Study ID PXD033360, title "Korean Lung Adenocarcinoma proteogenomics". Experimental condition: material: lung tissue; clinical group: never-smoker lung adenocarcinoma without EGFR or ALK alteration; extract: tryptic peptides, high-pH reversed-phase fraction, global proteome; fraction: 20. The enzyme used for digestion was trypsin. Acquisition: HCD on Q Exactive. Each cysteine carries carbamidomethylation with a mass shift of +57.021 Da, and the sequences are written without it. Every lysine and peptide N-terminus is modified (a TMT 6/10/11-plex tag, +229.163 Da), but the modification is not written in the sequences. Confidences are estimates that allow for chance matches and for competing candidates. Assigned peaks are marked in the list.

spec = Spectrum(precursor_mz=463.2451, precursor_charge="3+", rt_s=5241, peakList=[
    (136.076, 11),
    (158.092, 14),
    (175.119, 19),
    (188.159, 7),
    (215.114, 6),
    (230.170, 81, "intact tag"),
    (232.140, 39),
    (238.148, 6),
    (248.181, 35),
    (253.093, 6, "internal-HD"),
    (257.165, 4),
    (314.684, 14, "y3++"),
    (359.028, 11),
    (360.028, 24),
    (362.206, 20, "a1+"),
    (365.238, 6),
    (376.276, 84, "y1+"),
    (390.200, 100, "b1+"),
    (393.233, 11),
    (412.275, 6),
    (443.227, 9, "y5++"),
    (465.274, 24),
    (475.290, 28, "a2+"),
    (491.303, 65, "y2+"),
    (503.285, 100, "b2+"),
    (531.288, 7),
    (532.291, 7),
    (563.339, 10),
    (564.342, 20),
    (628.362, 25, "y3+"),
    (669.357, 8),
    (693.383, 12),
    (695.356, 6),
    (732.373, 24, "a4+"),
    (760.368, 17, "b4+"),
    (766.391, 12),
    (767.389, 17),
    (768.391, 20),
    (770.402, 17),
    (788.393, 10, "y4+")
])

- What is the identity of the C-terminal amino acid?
  It is lysine (K).

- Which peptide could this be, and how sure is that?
  1. CLPCHDK [99%]

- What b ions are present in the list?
  b1, b2 and b4.